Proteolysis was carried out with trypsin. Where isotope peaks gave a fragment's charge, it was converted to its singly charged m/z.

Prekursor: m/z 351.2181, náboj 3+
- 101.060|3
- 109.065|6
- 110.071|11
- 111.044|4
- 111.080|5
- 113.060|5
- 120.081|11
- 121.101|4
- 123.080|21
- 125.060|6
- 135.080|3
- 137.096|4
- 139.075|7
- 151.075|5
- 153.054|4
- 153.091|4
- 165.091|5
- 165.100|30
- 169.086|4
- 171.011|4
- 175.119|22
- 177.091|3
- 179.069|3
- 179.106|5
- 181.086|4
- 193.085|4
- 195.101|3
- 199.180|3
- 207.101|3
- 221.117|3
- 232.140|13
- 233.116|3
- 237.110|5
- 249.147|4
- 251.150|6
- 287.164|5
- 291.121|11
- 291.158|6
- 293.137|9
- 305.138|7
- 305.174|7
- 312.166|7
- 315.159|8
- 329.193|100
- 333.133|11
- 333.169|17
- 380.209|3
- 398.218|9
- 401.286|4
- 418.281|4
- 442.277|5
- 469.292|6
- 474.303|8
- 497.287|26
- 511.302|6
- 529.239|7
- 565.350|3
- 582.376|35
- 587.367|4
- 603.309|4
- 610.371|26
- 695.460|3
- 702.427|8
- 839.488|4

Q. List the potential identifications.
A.
1) VLHFLLPGR 99%

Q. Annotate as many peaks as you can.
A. 110.07 immonium H, 120.08 immonium F, 165.10 y3(2+), 175.12 y1, 232.14 y2, 249.15 b4(2+), 251.15 internal LH, 312.17 y3-NH3, 329.19 y3, 398.22 internal LHF, 442.28 y4, 469.29 a4, 497.29 b4, 511.30 internal LHFL, 582.38 a5, 610.37 b5, 702.43 y6, 839.49 y7

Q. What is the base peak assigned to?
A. That's y3 at m/z 329.193, in other words the last 3 residues (PGR), charge 1+.

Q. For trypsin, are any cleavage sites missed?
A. It has none.

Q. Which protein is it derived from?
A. RNA helicase (LOC104228357, A0A1U7WP86, Nicotiana sylvestris), residues 601 to 609; the same sequence is also encoded elsewhere (other genes: 1).

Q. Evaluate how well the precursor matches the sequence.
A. Calculated m/z: 351.2186; error: -1.3 ppm.